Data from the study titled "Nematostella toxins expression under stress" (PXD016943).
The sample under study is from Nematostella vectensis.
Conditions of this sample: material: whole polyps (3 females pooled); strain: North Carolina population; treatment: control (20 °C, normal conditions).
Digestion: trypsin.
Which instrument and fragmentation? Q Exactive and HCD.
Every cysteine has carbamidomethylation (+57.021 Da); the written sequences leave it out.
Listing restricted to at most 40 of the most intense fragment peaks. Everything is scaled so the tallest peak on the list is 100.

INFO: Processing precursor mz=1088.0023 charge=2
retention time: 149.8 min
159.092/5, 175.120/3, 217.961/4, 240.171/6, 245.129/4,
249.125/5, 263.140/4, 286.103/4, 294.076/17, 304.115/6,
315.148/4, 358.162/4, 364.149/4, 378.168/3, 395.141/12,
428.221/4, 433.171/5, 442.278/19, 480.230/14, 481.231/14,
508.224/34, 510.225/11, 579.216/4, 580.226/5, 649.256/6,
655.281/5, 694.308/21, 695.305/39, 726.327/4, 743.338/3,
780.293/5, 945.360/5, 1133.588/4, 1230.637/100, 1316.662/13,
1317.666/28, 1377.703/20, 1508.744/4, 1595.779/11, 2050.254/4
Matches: {"SDTFESMFPGMLENFPGLR": "fairly confident"}
PTMs: none
Chemical formula: C97H143N23O30S2
Calculated monoisotopic mass: 2173.9813 Da
Explained intensity: 44%
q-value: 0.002
Observed mass: 2173.990 Da
Termini: one end was not made by the enzyme
Order not shown by the fragments: S1-T3, F4-E5, G10-F15, P16-L18
Annotated peaks: y1 (175.120), int. FP (245.129), int. TF (249.125), b3-H2O (286.103), b3 (304.115), int. DTF (364.149), int. TFE (378.168), b4-H2O (433.171), y4 (442.278), b5 (580.226), b7-H2O (780.293), b8 (945.360), y10 (1133.588), y11 (1230.637), y12 (1377.703), y13 (1508.744), y14 (1595.779)